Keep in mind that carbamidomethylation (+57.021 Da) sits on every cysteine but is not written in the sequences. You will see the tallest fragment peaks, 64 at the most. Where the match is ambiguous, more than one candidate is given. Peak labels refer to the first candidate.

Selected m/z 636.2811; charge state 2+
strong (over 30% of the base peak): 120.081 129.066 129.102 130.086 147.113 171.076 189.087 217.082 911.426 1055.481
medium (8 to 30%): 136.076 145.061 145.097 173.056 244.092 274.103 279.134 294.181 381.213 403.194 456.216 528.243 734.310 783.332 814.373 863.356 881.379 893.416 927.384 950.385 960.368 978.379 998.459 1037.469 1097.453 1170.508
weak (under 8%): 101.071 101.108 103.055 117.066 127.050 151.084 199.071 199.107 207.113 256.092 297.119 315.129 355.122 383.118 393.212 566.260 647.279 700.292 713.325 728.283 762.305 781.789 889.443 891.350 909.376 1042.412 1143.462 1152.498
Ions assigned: nothing assigned
Possible peptides: no confident match

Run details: The sample derives from Mus musculus. For digestion, trypsin was used. Note that the instrument was Q Exactive.